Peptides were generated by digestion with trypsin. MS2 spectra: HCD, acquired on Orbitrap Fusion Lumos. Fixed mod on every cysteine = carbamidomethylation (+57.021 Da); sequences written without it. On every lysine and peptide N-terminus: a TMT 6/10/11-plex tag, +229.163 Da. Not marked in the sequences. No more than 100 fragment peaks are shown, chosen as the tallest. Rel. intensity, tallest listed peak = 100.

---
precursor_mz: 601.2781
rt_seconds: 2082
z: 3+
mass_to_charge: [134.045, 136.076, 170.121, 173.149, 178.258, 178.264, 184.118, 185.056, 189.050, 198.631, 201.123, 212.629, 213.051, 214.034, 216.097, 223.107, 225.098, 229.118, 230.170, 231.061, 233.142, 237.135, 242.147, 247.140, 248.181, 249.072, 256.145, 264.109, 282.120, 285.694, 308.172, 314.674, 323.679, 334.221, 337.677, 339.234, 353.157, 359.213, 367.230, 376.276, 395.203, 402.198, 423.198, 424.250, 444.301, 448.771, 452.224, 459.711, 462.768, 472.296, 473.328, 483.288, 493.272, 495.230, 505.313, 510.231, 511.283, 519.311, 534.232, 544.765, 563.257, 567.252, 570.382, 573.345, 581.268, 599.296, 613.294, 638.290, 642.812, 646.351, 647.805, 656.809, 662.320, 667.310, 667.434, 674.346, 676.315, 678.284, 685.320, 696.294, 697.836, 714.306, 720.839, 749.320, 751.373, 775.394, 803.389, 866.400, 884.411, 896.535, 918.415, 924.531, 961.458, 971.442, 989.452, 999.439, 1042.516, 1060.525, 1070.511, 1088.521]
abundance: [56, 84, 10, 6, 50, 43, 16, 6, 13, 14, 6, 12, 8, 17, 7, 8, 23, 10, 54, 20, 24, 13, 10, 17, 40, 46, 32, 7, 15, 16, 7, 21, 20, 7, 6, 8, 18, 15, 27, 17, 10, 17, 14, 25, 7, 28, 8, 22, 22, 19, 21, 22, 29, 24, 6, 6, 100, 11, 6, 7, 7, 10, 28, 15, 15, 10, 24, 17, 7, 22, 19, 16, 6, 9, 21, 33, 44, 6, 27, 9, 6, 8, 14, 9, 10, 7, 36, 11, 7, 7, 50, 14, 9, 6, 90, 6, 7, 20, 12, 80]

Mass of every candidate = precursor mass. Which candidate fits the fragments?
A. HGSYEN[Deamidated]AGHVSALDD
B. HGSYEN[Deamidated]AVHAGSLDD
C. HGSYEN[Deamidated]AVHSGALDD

Final answer: C, HGSYEN[Deamidated]AVHSGALDD. Number of matched b and y ions: 20 for A, 23 for B and 25 for C.

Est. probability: 0.99
Peak labels:
* 511.283 = b3
* 989.452 = b7
* 136.076 = immonium Y
* 1088.521 = b8
* 134.045 = y1
* 230.170 = tag ion
* 918.415 = b6
* 249.072 = y2
* 676.315 = b11-H2O 2+
* 803.389 = b5
* 674.346 = b4
* 256.145 = b3 2+
* 493.272 = b3-H2O
* 367.230 = b1
* 685.320 = b11 2+
* 424.250 = b2
* 495.230 = b7 2+
* 613.294 = b9 2+
* 225.098 = int HS
* 483.288 = a3
* 459.711 = b6 2+
* 646.351 = a4
* 231.061 = y2-H2O
* 1060.525 = a8
* 647.805 = b10-H2O 2+
* 353.157 = int HSGA
* 402.198 = b5 2+
* 247.140 = b3-H2O 2+
* 656.809 = b10 2+
* 184.118 = b1 2+
* 282.120 = int HSG
* 423.198 = int N[Deamidated]AVH
* 720.839 = b12 2+
* 237.135 = int VH
* 212.629 = b2 2+
* 1070.511 = b8-H2O
* 866.400 = y9-H2O
* 395.203 = int AVHS
* 229.118 = int LD
* 696.294 = y7-H2O
* 961.458 = a7
* 339.234 = a1
* 714.306 = y7
* 308.172 = int AVH
* 884.411 = y9
* 544.765 = b8 2+
* 264.109 = int HSG-H2O
* 216.097 = int SGA
* 775.394 = a5
* 201.123 = int LD-CO
* 337.677 = b4 2+
* 999.439 = y10
* 971.442 = b7-H2O